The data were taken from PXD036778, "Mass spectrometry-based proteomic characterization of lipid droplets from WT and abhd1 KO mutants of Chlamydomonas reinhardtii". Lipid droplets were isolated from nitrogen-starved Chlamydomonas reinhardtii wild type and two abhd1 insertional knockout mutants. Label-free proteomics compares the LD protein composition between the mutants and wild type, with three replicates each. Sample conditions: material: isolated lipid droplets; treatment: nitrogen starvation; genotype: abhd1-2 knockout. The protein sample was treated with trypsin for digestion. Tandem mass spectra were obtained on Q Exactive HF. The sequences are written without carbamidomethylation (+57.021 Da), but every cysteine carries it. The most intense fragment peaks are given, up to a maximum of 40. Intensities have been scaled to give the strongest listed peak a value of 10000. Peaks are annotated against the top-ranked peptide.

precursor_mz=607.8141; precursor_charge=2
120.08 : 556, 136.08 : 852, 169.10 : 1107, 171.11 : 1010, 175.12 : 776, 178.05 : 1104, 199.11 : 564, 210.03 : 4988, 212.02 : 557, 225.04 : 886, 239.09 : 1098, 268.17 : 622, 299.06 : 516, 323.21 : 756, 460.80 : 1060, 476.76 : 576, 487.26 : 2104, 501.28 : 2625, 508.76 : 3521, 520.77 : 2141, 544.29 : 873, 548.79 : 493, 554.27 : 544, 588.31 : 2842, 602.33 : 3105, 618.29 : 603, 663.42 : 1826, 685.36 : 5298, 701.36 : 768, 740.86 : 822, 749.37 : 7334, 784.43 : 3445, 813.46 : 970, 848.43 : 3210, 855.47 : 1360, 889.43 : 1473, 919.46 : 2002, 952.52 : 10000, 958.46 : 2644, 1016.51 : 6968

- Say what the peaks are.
  a2 171.11; y1 175.12; b2 199.11; a3 268.17; y10-CH4SO++ 476.76; y5 501.28; y10++ 508.76; y6 602.33; y7-CH4SO 685.36; y7 749.37; y8-CH4SO 784.43; y8 848.43; y9-CH4SO 855.47; y9 919.46; y10-CH4SO 952.52; y10 1016.51

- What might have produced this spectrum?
  PTPAVM(ox)TPTGAR
How sure: 0.99

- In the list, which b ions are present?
  b2.

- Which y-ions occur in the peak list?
  y1, y5, y6, y7, y8, y9 and y10.